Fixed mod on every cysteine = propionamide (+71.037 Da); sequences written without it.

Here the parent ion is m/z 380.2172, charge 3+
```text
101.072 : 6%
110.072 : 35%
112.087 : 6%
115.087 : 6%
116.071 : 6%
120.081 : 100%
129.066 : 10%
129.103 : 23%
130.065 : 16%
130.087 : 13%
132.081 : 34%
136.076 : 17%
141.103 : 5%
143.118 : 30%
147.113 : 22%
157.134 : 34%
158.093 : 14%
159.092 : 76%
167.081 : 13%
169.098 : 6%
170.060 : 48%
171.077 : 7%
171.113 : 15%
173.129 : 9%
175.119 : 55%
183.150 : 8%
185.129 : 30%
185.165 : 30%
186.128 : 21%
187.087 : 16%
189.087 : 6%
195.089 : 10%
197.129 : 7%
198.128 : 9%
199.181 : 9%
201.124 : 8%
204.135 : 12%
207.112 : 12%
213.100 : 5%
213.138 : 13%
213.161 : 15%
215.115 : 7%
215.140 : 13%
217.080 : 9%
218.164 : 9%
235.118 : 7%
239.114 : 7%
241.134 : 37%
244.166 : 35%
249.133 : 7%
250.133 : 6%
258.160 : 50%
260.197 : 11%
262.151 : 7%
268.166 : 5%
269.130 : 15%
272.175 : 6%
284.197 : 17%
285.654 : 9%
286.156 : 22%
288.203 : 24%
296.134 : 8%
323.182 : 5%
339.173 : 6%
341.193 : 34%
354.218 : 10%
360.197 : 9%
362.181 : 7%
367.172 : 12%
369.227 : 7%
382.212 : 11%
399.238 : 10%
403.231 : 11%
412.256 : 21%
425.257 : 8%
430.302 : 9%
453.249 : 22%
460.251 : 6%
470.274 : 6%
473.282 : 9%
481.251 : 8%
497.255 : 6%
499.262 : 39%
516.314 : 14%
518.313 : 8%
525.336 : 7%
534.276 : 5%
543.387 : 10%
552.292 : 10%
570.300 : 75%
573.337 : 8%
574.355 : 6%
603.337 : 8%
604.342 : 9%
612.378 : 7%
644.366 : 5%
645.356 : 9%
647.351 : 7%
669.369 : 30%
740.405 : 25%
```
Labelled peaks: {"y1": 147.113, "y2": 204.135, "y3": 341.193, "y5": 499.262, "y5 2+": 250.133, "y6": 570.300, "y6 2+": 285.654, "y7": 669.369, "y8": 740.405, "b2": 286.156, "b3": 399.238, "b4": 470.274, "y1-H2O": 129.103, "y1-NH3": 130.087, "y3-H2O": 323.182, "y5-H2O": 481.251, "y6-H2O": 552.292, "a2": 258.160, "internal VLA": 284.197, "internal GTH": 296.134, "internal AGTH": 367.172, "immonium H": 110.072, "immonium W": 159.092}
Candidate peptides:
1. WVLAVAGTHGK, 0.99
PTMs: none; Chemical formula: C53H83N15O13; Calculated monoisotopic mass: 1137.6295 Da; Precursor error: +0.3 ppm; Explained intensity: 34%; Observed mass: 1137.630 Da

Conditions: Proteins were cut into peptides with trypsin. Acquired on Q Exactive.